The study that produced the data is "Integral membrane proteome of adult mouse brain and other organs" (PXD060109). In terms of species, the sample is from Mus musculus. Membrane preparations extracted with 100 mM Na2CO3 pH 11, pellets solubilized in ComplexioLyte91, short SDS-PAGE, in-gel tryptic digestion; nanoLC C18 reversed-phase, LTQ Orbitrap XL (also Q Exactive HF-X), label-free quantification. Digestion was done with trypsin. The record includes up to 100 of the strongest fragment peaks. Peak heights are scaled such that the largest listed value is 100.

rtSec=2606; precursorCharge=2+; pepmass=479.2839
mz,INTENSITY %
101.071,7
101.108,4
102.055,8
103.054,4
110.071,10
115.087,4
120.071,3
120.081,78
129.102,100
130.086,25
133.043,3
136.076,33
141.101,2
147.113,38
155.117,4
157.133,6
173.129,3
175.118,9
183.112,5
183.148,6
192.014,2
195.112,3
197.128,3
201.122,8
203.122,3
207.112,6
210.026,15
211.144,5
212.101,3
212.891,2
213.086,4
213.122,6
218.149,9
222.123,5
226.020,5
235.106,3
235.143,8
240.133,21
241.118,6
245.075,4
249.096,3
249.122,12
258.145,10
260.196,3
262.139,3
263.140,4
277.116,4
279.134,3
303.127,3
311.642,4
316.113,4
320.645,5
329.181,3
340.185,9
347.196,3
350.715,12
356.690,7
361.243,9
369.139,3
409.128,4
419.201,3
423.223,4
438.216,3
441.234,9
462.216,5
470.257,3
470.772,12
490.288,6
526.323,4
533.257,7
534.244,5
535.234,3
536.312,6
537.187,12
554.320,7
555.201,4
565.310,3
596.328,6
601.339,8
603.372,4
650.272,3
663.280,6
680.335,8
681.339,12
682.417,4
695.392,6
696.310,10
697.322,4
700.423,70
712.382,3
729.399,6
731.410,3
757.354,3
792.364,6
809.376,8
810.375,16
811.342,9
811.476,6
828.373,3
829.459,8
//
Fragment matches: y1-H2O (129.102), y6 (700.423), y1 (147.113), y1-NH3 (130.086), b2-H2O (240.133), y6++ (350.715), precursor-NH3++ (470.772), b6-NH3 (681.339), b2 (258.145), int EPL (340.185), y3 (361.243), int PLET (441.234), y7 (829.459), imm E (102.055), int PLETL (554.320), y4 (490.288), b2-NH3 (241.118), y6-H2O (682.417), a1 (101.108), y5 (603.372), y2 (260.196)
Rank 1: KEPLETLK
Estimated confidence: 99%
Elemental formula: C43H76N10O14
Monoisotopic mass: 956.5542 Da
Precursor mass error: -1.0 ppm
Share of listed intensity explained: 43%
Bond coverage: 7 of 7
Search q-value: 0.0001
Order not shown by the fragments: none